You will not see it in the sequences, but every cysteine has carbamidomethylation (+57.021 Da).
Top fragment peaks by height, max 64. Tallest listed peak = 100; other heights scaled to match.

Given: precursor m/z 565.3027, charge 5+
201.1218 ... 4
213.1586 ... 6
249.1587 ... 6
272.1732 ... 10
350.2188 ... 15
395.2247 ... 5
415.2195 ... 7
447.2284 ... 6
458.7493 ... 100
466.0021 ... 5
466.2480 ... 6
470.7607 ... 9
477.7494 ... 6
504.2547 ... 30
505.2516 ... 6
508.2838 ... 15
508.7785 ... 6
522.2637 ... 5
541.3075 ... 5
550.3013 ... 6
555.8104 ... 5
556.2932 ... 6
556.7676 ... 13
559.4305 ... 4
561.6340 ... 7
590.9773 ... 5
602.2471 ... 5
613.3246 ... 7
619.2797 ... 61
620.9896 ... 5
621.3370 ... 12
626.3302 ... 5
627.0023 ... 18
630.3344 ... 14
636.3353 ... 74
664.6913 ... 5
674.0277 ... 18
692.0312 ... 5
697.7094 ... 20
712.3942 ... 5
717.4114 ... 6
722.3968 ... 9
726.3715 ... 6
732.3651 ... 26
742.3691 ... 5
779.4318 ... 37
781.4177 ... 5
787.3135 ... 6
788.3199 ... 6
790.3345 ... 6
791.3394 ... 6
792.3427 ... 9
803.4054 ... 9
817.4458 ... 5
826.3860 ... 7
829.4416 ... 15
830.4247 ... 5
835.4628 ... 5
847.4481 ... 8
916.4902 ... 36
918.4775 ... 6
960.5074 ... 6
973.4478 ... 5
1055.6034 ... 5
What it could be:
#1 EEPELRPRPPRPLDSHLAIN(deam)GSANR 0.90
PTMs: deamidation on N20; Formula: C120H196N40O39; Bonds covered: 7 of 24; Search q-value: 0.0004; Protein match: IQ motif and SEC7 domain-containing protein 1 (IQSEC1, Q6DN90); Protein positions: 433-457; Protein's organism: Homo sapiens; Neutral mass: 2821.477 Da
Marked peaks: y4 447.2284 | y9(2+) 458.7493 | y5 504.2547 | b14(3+) 561.6340 | y6-NH3 602.2471 | y6 619.2797 | b16(3+) 636.3353 | b17(3+) 674.0277 | b18(3+) 697.7094 | y7 732.3651 | y8 803.4054 | y9 916.4902

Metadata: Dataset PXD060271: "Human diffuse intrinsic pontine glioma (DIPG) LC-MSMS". The material is from Homo sapiens. Recorded for this sample: material: cells; extract: anti-Flag immunoprecipitation. Digested with trypsin. Which instrument and fragmentation? Q Exactive HF and HCD.